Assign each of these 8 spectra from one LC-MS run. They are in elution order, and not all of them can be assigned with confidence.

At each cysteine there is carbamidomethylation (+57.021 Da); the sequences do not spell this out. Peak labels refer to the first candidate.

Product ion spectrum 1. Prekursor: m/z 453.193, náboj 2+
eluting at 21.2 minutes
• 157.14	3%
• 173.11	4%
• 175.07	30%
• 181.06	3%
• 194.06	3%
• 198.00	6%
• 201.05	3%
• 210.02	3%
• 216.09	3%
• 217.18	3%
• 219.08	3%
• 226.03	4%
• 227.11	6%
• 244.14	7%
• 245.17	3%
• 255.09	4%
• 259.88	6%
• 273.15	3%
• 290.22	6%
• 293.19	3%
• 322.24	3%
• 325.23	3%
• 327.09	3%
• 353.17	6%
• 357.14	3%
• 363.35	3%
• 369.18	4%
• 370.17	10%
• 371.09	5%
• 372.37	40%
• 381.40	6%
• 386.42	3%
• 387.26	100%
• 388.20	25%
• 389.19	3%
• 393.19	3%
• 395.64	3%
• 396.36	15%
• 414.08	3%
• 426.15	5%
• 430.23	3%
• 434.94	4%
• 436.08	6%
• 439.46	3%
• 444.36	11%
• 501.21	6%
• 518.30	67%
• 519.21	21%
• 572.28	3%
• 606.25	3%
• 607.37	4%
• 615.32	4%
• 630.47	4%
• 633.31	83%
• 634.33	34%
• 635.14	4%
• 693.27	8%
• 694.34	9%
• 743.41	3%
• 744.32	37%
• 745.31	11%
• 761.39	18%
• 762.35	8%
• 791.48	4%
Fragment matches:
* 175.07 = y1+ +R
* 290.22 = y2+ +D
* 387.26 = y3+ +P
* 518.30 = y4+ +M
* 633.31 = y5+ +D
* 761.39 = y6+ +Q
* 388.20 = b4+
* 157.14 = y1-H2O+
* 615.32 = y5-H2O+
* 743.41 = y6-H2O+
* 744.32 = y6-NH3+
* 372.37 = y6-H2O++
* 255.09 = b3-H2O+
* 370.17 = b4-H2O+
* 444.36 = precursor-H2O++
* 389.19 = b4+ iso1
* 634.33 = y5+ iso1
* 745.31 = y6-NH3+ iso1
* 762.35 = y6+ iso1
Peptide: GSQDMPDR (99%)

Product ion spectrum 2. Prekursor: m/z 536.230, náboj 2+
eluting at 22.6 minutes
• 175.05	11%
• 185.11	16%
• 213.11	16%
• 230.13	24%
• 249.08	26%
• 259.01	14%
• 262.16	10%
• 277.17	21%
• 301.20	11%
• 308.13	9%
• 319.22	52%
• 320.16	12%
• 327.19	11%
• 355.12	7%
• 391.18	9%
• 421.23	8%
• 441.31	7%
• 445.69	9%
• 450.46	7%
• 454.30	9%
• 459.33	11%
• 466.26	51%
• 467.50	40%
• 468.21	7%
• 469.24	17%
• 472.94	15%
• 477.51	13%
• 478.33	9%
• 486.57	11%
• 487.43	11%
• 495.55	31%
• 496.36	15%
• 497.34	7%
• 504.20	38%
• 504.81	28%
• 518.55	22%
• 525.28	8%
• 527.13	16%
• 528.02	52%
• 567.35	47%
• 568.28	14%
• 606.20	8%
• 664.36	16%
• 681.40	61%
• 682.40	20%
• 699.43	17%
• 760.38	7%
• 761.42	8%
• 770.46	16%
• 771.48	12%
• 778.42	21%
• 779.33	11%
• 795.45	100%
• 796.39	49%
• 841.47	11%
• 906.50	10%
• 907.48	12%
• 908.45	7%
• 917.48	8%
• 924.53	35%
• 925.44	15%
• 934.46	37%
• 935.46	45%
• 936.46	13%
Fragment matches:
* 175.05 = y1+ +R
* 262.16 = y2+ +S
* 319.22 = y3+ +G
* 466.26 = y4+ +F
* 567.35 = y5+ +T
* 681.40 = y6+ +N
* 795.45 = y7+ +N
* 924.53 = y8+ +E
* 277.17 = b2+ +M[Oxidation]E
* 391.18 = b3+ +N
* 606.20 = b5+ +NT
* 301.20 = y3-H2O+
* 664.36 = y6-NH3+
* 778.42 = y7-NH3+
* 906.50 = y8-H2O+
* 907.48 = y8-NH3+
* 249.08 = a2+
* 568.28 = y5+ iso1
* 682.40 = y6+ iso1
* 779.33 = y7-NH3+ iso1
* 796.39 = y7+ iso1
* 908.45 = y8-NH3+ iso1
* 925.44 = y8+ iso1
Peptide: M[Oxidation]ENNTFGSR (99%)

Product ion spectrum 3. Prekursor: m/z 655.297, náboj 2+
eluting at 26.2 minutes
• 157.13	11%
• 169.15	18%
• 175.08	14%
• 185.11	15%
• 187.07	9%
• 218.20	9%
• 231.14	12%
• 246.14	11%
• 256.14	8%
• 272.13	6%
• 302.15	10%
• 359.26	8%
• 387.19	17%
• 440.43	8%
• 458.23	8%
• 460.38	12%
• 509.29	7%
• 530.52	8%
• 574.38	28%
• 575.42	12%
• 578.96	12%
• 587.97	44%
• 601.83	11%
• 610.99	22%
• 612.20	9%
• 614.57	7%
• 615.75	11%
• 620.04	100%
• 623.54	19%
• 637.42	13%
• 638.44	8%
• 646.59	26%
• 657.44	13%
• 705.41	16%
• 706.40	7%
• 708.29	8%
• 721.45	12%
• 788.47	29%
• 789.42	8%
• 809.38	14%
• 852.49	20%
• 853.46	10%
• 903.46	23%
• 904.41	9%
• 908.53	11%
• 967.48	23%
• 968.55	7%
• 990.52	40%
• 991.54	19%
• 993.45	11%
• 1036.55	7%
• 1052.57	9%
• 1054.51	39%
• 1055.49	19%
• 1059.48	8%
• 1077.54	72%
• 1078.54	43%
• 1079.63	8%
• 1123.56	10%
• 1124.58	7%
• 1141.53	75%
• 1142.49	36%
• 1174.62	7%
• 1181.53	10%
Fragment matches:
* 175.08 = y1+ +R
* 246.14 = y2+ +A
* 359.26 = y3+ +L
* 460.38 = y4+ +T
* 574.38 = y5+ +N
* 705.41 = y6+ +M
* 852.49 = y7+ +M[Oxidation]
* 967.48 = y8+ +D
* 1054.51 = y9+ +S
* 1141.53 = y10+ +S
* 620.04 = y11++ +P
* 169.15 = b2+ +AP
* 256.14 = b3+ +S
* 458.23 = b5+ +SD
* 157.13 = y1-H2O+
* 1123.56 = y10-H2O+
* 708.29 = a7+
* 646.59 = precursor-H2O++
* 575.42 = y5+ iso1
* 706.40 = y6+ iso1
* 853.46 = y7+ iso1
* 968.55 = y8+ iso1
* 1055.49 = y9+ iso1
* 1142.49 = y10+ iso1
Peptide: APSSDM[Oxidation]MNTLAR (55%); else APSSDMM[Oxidation]NTLAR (45%)
These differ only in where the modification sits.

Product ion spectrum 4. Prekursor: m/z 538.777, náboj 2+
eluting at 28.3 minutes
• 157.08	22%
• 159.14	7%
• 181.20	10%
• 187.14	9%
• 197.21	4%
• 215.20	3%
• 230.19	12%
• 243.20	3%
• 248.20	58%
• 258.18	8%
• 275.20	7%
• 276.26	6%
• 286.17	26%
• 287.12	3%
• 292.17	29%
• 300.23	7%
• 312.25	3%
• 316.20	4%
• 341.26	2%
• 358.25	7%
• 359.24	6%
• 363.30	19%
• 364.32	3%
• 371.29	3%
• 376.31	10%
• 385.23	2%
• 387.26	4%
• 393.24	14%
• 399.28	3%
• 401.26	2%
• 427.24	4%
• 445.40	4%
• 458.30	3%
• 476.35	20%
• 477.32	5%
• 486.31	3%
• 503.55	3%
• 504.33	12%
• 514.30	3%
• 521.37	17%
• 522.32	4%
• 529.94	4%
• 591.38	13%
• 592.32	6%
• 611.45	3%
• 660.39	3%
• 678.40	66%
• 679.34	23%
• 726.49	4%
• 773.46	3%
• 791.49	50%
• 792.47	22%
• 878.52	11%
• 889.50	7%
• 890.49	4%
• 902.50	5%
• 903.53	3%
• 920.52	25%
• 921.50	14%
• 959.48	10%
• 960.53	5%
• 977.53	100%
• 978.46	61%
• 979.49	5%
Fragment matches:
* 276.26 = y2+ +EK
* 363.30 = y3+ +S
* 476.35 = y4+ +L
* 591.38 = y5+ +D
* 678.40 = y6+ +S
* 791.49 = y7+ +L
* 920.52 = y8+ +E
* 977.53 = y9+ +G
* 157.08 = b2+ +VG
* 286.17 = b3+ +E
* 399.28 = b4+ +L
* 486.31 = b5+ +S
* 660.39 = y6-H2O+
* 959.48 = y9-H2O+
* 371.29 = a4+
* 258.18 = a3+ or y2-H2O+
* 529.94 = precursor-H2O++
* 364.32 = y3+ iso1
* 477.32 = y4+ iso1
* 592.32 = y5+ iso1
* 679.34 = y6+ iso1
* 792.47 = y7+ iso1
* 921.50 = y8+ iso1
* 978.46 = y9+ iso1
Peptide: VGELSDLSEK (99%)

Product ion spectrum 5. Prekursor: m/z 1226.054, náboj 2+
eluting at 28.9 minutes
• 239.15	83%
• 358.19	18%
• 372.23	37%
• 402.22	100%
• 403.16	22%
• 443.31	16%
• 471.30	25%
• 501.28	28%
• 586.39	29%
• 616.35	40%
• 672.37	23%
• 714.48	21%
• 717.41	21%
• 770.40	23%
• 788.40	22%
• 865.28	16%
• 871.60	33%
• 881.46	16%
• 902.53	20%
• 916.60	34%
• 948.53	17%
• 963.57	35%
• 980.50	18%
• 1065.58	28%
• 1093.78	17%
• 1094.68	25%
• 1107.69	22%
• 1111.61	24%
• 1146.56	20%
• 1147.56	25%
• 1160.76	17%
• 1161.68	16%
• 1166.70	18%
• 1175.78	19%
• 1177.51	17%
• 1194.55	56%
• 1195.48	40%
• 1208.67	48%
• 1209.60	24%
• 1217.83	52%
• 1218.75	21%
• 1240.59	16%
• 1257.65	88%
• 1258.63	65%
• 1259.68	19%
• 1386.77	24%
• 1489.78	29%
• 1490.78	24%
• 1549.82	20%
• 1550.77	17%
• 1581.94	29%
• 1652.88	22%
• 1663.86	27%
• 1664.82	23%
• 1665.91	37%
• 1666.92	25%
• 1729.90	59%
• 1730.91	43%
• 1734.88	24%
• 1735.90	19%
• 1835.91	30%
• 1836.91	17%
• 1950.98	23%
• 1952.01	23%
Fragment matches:
* 586.39 = y4+
* 714.48 = y5+ +K
* 916.60 = y7+ +TT
* 1160.76 = y9+ +ED
* 1257.65 = y10+ +P
* 1386.77 = y11+ +E
* 1549.82 = y12+ +Y
* 1663.86 = y13+ +N
* 1734.88 = y14+ +A
* 1835.91 = y15+ +T
* 1950.98 = y16+ +D
* 1175.78 = y19++ +HYV
* 239.15 = b2+ +TH
* 402.22 = b3+ +Y
* 501.28 = b4+ +V
* 616.35 = b5+ +D
* 717.41 = b6+ +T
* 788.40 = b7+ +A
* 902.53 = b8+ +N
* 1065.58 = b9+ +Y
* 1194.55 = b10+ +E
* 1240.59 = y10-NH3+
* 770.40 = b7-H2O+
* 1177.51 = b10-NH3+
* 403.16 = b3+ iso1
* 1195.48 = b10+ iso1
* 1258.63 = y10+ iso1
* 1550.77 = y12+ iso1
* 1664.82 = y13+ iso1
* 1735.90 = y14+ iso1
* 1836.91 = y15+ iso1
* 1952.01 = y16+ iso1
Peptide: THYVDTANYEPEDTTKFEYK (99%)

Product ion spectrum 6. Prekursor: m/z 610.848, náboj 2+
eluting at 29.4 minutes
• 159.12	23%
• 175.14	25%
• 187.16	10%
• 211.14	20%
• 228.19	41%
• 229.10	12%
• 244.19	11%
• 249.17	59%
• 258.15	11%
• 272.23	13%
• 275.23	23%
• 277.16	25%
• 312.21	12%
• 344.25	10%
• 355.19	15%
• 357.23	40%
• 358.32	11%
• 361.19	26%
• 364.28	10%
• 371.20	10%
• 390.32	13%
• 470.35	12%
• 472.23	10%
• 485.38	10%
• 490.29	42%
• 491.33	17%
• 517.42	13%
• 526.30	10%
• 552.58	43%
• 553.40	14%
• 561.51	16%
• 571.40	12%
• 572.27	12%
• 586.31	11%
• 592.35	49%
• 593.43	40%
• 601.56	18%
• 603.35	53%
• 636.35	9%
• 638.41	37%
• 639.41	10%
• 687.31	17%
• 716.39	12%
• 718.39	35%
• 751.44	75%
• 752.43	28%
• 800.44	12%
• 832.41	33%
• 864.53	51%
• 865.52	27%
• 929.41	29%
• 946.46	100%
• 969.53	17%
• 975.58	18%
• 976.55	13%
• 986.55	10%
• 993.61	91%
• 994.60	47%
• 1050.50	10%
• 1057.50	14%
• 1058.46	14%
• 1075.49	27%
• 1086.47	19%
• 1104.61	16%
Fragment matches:
* 275.23 = y2+ +KK
* 390.32 = y3+ +D
* 491.33 = y4+ +T
* 638.41 = y5+ +F
* 751.44 = y6+ +L
* 864.53 = y7+ +I
* 993.61 = y8+ +E
* 561.51 = y9++ +Q
* 228.19 = b2+ +VQ
* 357.23 = b3+ +E
* 470.35 = b4+ +I
* 946.46 = b8+
* 975.58 = y8-H2O+
* 1104.61 = y9-NH3+
* 211.14 = b2-NH3+
* 929.41 = b8-NH3+
* 1057.50 = b9-NH3+
* 358.32 = b3+ iso1
* 639.41 = y5+ iso1
* 752.43 = y6+ iso1
* 865.52 = y7+ iso1
* 994.60 = y8+ iso1
Peptide: VQEILFTDKK (99%)

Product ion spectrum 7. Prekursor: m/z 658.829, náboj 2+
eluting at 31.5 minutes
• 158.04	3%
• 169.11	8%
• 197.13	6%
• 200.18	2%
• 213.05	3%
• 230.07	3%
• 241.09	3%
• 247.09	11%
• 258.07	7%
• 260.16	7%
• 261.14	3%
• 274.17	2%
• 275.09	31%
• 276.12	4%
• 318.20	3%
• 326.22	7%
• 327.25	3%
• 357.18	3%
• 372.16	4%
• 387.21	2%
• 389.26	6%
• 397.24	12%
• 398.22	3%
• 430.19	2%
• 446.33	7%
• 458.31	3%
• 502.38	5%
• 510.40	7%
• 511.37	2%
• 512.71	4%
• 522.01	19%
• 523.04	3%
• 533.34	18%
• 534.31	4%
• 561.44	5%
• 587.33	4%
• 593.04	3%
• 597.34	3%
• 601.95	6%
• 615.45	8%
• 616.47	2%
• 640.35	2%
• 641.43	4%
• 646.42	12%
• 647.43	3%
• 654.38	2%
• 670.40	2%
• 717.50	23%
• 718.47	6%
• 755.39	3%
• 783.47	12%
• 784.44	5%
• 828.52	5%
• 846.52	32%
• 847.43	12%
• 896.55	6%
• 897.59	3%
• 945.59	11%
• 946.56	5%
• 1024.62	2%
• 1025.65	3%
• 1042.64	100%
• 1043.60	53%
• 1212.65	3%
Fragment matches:
* 260.16 = y2+ +IK
* 389.26 = y3+ +E
* 446.33 = y4+ +G
* 533.34 = y5+ +S
* 646.42 = y6+ +I
* 717.50 = y7+ +A
* 846.52 = y8+ +E
* 945.59 = y9+ +V
* 1042.64 = y10+ +P
* 522.01 = y10++
* 601.95 = y11++ +C
* 275.09 = b2+ +NC
* 372.16 = b3+ +P
* 784.44 = b7+
* 828.52 = y8-H2O+
* 1024.62 = y10-H2O+
* 1025.65 = y10-NH3+
* 258.07 = b2-NH3+
* 654.38 = b6-NH3+
* 247.09 = a2+
* 534.31 = y5+ iso1
* 647.43 = y6+ iso1
* 718.47 = y7+ iso1
* 847.43 = y8+ iso1
* 946.56 = y9+ iso1
* 1043.60 = y10+ iso1
Peptide: NCPVEAISGEIK (99%)

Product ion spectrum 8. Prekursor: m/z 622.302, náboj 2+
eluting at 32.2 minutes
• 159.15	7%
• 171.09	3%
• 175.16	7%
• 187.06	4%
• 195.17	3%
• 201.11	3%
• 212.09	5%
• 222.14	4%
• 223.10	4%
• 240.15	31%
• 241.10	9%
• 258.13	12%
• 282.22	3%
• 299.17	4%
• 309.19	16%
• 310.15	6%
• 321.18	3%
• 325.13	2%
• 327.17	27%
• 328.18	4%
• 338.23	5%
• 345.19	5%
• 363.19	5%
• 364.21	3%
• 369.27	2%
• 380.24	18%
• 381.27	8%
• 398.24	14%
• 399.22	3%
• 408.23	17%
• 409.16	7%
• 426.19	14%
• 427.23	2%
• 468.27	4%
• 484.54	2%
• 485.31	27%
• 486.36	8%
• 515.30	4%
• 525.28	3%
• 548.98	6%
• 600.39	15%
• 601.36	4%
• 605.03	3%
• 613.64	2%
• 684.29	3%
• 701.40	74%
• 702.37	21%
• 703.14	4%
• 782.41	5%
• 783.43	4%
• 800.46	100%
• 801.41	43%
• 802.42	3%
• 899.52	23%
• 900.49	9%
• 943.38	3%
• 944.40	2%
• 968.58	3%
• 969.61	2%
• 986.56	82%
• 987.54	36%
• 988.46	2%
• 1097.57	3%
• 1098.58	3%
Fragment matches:
* 175.16 = y1+ +R
* 338.23 = y2+ +Y
* 485.31 = y3+ +F
* 600.39 = y4+ +D
* 701.40 = y5+ +T
* 800.46 = y6+ +V
* 899.52 = y7+ +V
* 986.56 = y8+ +S
* 258.13 = b2+ +EQ
* 345.19 = b3+ +S
* 321.18 = y2-NH3+
* 468.27 = y3-NH3+
* 684.29 = y5-NH3+
* 782.41 = y6-H2O+
* 968.58 = y8-H2O+
* 1097.57 = y9-NH3+
* 240.15 = b2-H2O+
* 327.17 = b3-H2O+
* 426.19 = b4-H2O+
* 525.28 = b5-H2O+
* 515.30 = a5+
* 486.36 = y3+ iso1
* 601.36 = y4+ iso1
* 702.37 = y5+ iso1
* 801.41 = y6+ iso1
* 900.49 = y7+ iso1
* 987.54 = y8+ iso1
Peptide: EQSVVTDFYR (99%)

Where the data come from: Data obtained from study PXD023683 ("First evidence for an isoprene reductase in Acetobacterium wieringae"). Pooled cell aggregates bead-beaten, 30 kDa filter washed, FASP with DTT/iodoacetamide and trypsin; nanoLC C18 30 min gradient, Orbitrap Fusion Lumos positive ESI data-dependent acquisition, label-free. Recorded for this sample: organism: enrichment culture (Acetobacterium wieringae and Comamonas sp.); material: cells; medium: H2/bicarbonate minimal medium; treatment: isoprene; time: 10 days. The digesting enzyme was trypsin. Acquired on Orbitrap Fusion Lumos with HCD. MS2 resolution: low (0.5 m/z tolerance).